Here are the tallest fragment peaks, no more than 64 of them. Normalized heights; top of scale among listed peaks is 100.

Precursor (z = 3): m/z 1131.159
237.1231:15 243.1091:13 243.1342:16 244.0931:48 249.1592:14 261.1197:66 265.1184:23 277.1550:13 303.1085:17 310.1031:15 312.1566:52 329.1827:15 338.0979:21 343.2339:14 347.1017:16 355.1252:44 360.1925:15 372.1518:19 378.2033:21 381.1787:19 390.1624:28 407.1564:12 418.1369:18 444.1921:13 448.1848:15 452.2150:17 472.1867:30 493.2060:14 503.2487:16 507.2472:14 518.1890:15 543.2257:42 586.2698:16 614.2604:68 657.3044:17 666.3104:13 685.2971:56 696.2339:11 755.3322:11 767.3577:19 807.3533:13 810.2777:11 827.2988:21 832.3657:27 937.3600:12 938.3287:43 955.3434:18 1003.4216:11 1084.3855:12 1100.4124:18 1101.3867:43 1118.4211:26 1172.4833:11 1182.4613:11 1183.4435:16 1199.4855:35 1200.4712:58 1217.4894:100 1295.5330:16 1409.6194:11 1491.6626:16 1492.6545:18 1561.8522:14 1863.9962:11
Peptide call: QSSC[Carbamidomethyl]YSNQYVPVDC[Carbamidomethyl]AAAFGNEYITYIENQ (0.90)
Modified residues: carbamidomethylation on C4 and carbamidomethylation on C14 | Calculated monoisotopic mass: 3390.4445 Da | Explained intensity: 66% | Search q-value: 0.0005 | Observed mass: 3390.455 Da
Peaks accounted for: 237.12 is internal-TY-CO; 243.11 is y2-H2O; 243.13 is internal-IE; 244.09 is y2-NH3; 249.16 is internal-YI-CO; 261.12 is y2; 265.12 is internal-TY; 277.16 is internal-YI; 312.16 is internal-PVD; 347.10 is internal-DC[Carbamidomethyl]A; 360.19 is internal-YVP; 372.15 is y3-H2O; 378.20 is internal-YIT; 390.16 is y3; 407.16 is internal-NEY; 418.14 is internal-DC[Carbamidomethyl]AA; 448.18 is internal-FGNE; 472.19 is internal-PVDC[Carbamidomethyl]; 493.21 is internal-YSNQ; 503.25 is y4; 507.25 is internal-EYIT; 543.23 is internal-PVDC[Carbamidomethyl]A; 614.26 is internal-PVDC[Carbamidomethyl]AA; 666.31 is y5; 696.23 is b6-NH3; 767.36 is y6; 810.28 is b7-NH3; 827.30 is b7; 938.33 is b8-NH3; 1100.41 is b9-H2O; 1101.39 is b9-NH3; 1118.42 is b9; 1199.49 is b10-H2O; 1200.47 is b10-NH3; 1217.49 is b10

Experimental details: Cleaved with trypsin. MS2 fragmentation method: HCD.